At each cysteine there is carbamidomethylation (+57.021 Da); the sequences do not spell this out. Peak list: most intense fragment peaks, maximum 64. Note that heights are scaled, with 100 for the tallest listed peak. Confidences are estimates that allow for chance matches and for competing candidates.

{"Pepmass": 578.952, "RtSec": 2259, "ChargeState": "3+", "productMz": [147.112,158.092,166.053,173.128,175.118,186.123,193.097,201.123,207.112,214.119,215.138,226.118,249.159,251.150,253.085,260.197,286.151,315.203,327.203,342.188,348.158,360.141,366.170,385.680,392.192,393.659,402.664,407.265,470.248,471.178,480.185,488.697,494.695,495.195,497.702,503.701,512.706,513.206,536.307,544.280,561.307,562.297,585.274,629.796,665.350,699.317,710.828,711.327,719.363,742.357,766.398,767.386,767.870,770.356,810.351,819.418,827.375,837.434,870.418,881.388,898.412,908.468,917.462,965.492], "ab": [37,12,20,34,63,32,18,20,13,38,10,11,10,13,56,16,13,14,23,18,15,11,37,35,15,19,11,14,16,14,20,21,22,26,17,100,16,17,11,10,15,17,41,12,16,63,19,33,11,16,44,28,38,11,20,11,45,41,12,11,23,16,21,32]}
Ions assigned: b6 699.317 | b8 827.375 | y6 766.398 | b5 585.274 | y7 837.434 | y1 147.112 | b7++ 385.680 | y9 965.492 | b9 898.412 | b8-NH3 810.351 | b3 342.188 | y5 665.350 | b4 470.248 | a7 742.357 | y2 260.197 | y8 908.468 | y3 407.265 | a9 870.418 | y7-H2O 819.418 | b9-NH3 881.388 | b7 770.356 | y4 536.307 | internal TEE 360.141
Possible identities:
- RGQQDNAGAATEEFIK | 99%
Formula: C72H115N23O27 | Calculated monoisotopic mass: 1733.8333 Da | Share of listed intensity explained: 37% | Backbone bonds with an ion: 13 of 15 | Protein match: Fructose-bisphosphate aldolase (ALDOC, A0A6J2FPD2) | Species: Zalophus californianus | Measured neutral mass: 1733.834 Da

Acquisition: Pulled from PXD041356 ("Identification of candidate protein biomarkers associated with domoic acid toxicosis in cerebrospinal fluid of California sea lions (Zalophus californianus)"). Species of origin: Zalophus californianus. Sample conditions: material: cerebrospinal fluid; setting: stranded animals in rehabilitation, collected post-mortem. Enzyme: trypsin. Acquired on Orbitrap Fusion Lumos.